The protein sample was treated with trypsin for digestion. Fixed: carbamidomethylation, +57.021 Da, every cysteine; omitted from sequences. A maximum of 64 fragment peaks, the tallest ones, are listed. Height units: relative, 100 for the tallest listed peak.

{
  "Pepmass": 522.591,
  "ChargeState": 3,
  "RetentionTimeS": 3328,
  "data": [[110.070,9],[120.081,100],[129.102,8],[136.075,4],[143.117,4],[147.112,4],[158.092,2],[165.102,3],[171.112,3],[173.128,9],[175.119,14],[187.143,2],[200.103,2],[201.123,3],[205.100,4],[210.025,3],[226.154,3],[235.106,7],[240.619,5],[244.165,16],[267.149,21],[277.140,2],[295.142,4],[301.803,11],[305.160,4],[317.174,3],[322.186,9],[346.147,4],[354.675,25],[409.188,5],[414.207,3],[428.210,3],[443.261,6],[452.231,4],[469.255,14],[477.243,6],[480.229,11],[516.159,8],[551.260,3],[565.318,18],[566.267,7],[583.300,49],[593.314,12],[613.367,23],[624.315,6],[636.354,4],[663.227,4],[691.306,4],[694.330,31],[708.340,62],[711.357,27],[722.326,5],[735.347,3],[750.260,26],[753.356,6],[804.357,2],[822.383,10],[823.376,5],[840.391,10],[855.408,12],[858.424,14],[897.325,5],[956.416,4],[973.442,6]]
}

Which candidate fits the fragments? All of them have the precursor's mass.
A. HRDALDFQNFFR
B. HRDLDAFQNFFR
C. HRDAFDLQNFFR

Option A.

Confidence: high, 99%
Explained peaks: immonium F at 120.08, b6 at 708.34, y4 at 583.30, y5-17 at 694.33, y5 at 711.36, b6^2 at 354.68, internal FF-28 at 267.15, a5 at 565.32, y1 at 175.12, y3 at 469.26, y6 at 858.42, b5 at 593.31, b7 at 855.41, b4 at 480.23, immonium H at 110.07, y2 at 322.19, y4-17 at 566.27, y7 at 973.44, b3 at 409.19, b4^2 at 240.62, y2-17 at 305.16, internal FF at 295.14, b3^2 at 205.10, y3-17 at 452.23, y7-17 at 956.42, b7^2 at 428.21, y1-17 at 158.09, b2-17 at 277.14
Likely interfering peptide: HPELFESLGIAQPK, 3+, precursor 522.61. Ions: y1 at 147.11, y2 at 244.17, y4 at 443.26, b4 at 477.24, y6 at 613.37, b5 at 624.32, b6 at 753.36, b7 at 840.39